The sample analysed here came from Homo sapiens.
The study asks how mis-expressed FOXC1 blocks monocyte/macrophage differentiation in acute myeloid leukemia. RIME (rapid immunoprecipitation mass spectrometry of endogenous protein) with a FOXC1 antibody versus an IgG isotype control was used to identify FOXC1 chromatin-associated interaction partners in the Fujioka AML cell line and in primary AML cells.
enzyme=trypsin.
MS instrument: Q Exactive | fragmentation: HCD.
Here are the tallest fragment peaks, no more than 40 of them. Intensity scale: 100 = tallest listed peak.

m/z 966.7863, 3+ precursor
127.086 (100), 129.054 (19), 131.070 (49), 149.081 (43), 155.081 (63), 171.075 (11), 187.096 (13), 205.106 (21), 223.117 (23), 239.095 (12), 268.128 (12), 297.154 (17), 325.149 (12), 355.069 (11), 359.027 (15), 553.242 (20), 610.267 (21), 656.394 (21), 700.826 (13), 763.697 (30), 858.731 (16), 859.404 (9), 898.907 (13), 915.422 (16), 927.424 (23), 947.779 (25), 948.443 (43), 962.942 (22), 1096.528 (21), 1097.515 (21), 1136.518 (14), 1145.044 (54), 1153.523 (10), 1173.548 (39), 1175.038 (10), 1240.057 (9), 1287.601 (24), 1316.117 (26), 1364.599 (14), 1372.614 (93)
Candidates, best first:
#1 GPP[+15.9949]GPMGPPGLAGPP[+15.9949]GESGREGAP[+15.9949]GAEGSPGR (prob. 15%)
#2 GPP[+15.9949]GPMGPPGLAGPP[+15.9949]GESGREGAPGAEGSP[+15.9949]GR (prob. 15%)
Too few site-determining ions to place the modification firmly.
Precursor neutral mass: 2897.337 Da
Annotation (first sequence): 127.086 a2 | 155.081 b2 | 171.075 int(P[+15.9949]G) | 268.128 b3 | 297.154 a4 | 325.149 b4 | 553.242 b6 | 610.267 b7 | 700.826 y15^2+ | 898.907 y19^2+ | 915.422 y30^3+ | 927.424 y20^2+ | 947.779 y31^3+ | 962.942 y21^2+ | 1096.528 y24^2+ | 1136.518 y25-NH3^2+ | 1145.044 y25^2+ | 1173.548 y26^2+ | 1287.601 y28^2+ | 1316.117 y29^2+ | 1372.614 y30^2+